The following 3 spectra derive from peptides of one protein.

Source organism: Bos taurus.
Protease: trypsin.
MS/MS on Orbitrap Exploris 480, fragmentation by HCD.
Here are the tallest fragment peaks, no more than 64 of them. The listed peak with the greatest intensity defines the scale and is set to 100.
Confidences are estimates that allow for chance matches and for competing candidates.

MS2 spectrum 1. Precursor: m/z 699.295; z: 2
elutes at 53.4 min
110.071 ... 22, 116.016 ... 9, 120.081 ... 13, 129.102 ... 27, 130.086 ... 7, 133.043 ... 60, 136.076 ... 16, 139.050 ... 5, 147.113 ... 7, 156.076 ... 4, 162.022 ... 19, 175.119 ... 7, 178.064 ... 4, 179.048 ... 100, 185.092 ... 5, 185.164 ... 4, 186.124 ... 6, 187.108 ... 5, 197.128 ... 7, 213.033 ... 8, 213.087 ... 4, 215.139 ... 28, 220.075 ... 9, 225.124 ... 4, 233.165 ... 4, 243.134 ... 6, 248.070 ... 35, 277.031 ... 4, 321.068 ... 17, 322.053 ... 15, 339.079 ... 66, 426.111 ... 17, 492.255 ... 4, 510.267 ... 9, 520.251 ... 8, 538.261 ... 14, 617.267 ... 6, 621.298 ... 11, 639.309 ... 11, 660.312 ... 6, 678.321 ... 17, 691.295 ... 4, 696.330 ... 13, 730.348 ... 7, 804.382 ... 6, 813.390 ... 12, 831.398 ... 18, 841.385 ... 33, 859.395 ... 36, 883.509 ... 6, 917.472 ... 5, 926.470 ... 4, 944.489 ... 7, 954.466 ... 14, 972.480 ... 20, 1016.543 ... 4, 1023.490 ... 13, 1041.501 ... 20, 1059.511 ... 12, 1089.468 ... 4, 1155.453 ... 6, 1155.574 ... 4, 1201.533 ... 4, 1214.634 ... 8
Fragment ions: 179.05 (y1 +C(+57.02)) | 339.08 (y2 +C(+57.02)) | 426.11 (y3 +S) | 1155.45 (y10) | 243.13 (b2 +EL) | 538.26 (b5 +SAH) | 639.31 (b6 +T) | 696.33 (b7 +G) | 859.40 (b8 +Y) | 972.48 (b9 +L) | 1059.51 (b10 +S) | 321.07 (y2-H2O) | 225.12 (b2-H2O) | 520.25 (b5-H2O) | 621.30 (b6-H2O) | 678.32 (b7-H2O) | 841.39 (b8-H2O) | 954.47 (b9-H2O) | 1041.50 (b10-H2O) | 1201.53 (b11-H2O) | 215.14 (a2) | 510.27 (a5) | 831.40 (a8) | 944.49 (a9) | 220.08 (int SC(+57.02)-CO) | 248.07 (int SC(+57.02)) | 110.07 (immonium H) | 133.04 (immonium C(cam)) | 136.08 (immonium Y)
Rank 1: ELSAHTGYLSC(+57.02)C(+57.02)
Confidence: 99%

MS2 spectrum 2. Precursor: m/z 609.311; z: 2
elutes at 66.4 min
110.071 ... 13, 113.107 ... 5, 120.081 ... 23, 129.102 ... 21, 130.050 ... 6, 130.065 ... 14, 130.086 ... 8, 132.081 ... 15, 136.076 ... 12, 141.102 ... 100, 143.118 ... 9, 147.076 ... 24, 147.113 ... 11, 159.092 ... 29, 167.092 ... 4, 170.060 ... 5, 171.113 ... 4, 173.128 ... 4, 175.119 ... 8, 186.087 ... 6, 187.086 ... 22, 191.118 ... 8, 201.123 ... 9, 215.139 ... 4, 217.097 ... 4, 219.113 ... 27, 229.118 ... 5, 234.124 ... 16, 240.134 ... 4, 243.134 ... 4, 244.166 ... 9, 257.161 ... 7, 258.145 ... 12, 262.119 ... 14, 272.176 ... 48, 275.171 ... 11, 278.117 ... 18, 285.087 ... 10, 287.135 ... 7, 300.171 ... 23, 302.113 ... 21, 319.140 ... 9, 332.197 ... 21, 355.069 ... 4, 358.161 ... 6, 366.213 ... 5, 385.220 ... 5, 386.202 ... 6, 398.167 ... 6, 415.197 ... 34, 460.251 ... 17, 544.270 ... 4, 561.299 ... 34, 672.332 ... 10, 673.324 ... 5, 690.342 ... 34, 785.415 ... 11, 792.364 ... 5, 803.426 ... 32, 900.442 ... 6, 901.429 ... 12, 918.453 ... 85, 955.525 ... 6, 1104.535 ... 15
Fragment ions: 147.11 (y1 +K) | 275.17 (y2 +Q) | 460.25 (y4 +GQ) | 561.30 (y5 +T) | 690.34 (y6 +E) | 803.43 (y7 +I) | 918.45 (y8 +D) | 1104.54 (y9 +W) | 300.17 (b2 +LW) | 415.20 (b3 +D) | 129.10 (y1-H2O) | 130.09 (y1-NH3) | 257.16 (y2-H2O) | 258.15 (y2-NH3) | 385.22 (y3-H2O) | 386.20 (y3-NH3) | 544.27 (y5-NH3) | 672.33 (y6-H2O) | 785.42 (y7-H2O) | 900.44 (y8-H2O) | 901.43 (y8-NH3) | 272.18 (a2) | 186.09 (int GQ) | 201.12 (int DI-CO) | 215.14 (int IE-CO) | 229.12 (int DI) | 243.13 (int IE) | 287.14 (int TGQ) | 302.11 (int WD) | 358.16 (int DIE) | 159.09 (immonium W)
Rank 1: LWDIETGQQK
Confidence: 99%

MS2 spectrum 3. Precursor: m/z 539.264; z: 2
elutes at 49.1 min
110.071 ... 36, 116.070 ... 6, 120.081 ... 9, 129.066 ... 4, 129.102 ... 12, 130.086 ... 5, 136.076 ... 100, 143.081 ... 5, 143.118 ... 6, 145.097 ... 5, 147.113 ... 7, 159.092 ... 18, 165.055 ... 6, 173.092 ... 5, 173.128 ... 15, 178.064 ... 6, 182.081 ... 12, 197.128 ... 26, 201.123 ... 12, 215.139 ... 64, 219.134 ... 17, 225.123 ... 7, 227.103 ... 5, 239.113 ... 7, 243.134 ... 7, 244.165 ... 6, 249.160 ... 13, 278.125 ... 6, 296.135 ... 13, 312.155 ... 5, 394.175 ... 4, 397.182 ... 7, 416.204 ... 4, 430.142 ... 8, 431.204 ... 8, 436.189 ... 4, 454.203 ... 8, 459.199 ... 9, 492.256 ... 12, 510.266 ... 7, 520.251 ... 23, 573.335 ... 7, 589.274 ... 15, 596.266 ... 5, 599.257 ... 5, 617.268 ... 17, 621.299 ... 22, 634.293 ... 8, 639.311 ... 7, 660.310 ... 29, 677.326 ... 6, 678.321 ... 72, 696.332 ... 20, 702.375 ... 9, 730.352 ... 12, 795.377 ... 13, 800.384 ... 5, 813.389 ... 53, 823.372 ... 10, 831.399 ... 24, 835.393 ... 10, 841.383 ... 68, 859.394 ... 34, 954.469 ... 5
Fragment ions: 219.13 (y2 +LS) | 677.33 (y6) | 835.39 (y8 +SA) | 243.13 (b2 +EL) | 639.31 (b6) | 696.33 (b7 +G) | 859.39 (b8 +Y) | 201.12 (y2-H2O) | 730.35 (y7-H2O) | 225.12 (b2-H2O) | 312.16 (b3-H2O) | 520.25 (b5-H2O) | 621.30 (b6-H2O) | 678.32 (b7-H2O) | 841.38 (b8-H2O) | 954.47 (b9-H2O) | 215.14 (a2) | 831.40 (a8) | 239.11 (int HT) | 278.13 (int SAH-H2O) | 296.14 (int SAH) | 397.18 (int SAHT) | 459.20 (int HTGY) | 110.07 (immonium H) | 136.08 (immonium Y)
Rank 1: ELSAHTGYLS
Confidence: 99%

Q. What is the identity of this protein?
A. G protein subunit beta 3 (GNB3, A0AAA9ST18).

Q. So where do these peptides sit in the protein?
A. ELSAHTGYLS (165-174), ELSAHTGYLSCC (165-176), LWDIETGQQK (195-204).

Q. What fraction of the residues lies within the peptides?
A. covered=22; length=367 residues; coverage=6%